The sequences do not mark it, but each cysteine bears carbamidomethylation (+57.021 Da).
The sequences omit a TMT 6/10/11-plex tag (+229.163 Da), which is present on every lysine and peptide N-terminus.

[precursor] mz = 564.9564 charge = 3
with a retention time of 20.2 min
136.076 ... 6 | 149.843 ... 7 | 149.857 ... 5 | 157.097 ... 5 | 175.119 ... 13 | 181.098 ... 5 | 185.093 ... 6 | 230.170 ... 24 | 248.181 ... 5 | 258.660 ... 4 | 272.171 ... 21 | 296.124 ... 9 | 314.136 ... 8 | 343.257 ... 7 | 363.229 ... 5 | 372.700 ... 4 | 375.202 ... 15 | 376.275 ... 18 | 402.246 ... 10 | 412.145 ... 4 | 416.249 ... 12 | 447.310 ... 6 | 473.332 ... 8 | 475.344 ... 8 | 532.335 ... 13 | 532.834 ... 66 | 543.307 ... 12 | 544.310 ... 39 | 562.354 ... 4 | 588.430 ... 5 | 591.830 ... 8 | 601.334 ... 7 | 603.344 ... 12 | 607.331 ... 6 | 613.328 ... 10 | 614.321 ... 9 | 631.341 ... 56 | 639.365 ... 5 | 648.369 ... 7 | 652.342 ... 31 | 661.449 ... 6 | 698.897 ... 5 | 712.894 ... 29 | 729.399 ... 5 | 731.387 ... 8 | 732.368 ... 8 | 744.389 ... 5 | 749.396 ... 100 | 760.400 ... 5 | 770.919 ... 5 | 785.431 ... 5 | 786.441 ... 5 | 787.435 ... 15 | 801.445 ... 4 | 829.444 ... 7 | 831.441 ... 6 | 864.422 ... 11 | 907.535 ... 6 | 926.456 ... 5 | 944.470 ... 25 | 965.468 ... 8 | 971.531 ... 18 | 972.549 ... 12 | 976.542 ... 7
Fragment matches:
ion	m/z
y1	175.119
y3	402.246
y5	652.342
y6	749.396
y6++	375.202
y7	864.422
y8	965.468
b1	416.249
b2	544.310
b3	631.341
b5	829.444
b6	944.470
y6-H2O	731.387
y6-NH3	732.368
b3-H2O	613.328
b3-NH3	614.321
b6-H2O	926.456
a3	603.344
a5	801.445
internal SP-CO	157.097
internal SP	185.093
internal PTD-H2O	296.124
internal PTD	314.136
immonium Y	136.076
tag ion	230.170
Assignment: WQSPTDPSYLNR, 99%
Molecular formula: C73[13C]4H114N19[15N]O23
Share of listed intensity explained: 54%
Backbone bonds with an ion: 9 of 11
Protein match: Subtilase-like serine protease (VLE, A9ZNH0)
Neutral mass: 1691.847 Da
Order taken from the database: S8-Y9, L10-N11

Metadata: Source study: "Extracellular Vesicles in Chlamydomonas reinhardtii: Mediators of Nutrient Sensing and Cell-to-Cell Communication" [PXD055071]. Source organism: Chlamydomonas reinhardtii. Recorded for this sample: material: extracellular vesicles from culture medium. The proteins were cleaved with trypsin. Mass spectrometer: Orbitrap Fusion. Fragmentation method: HCD.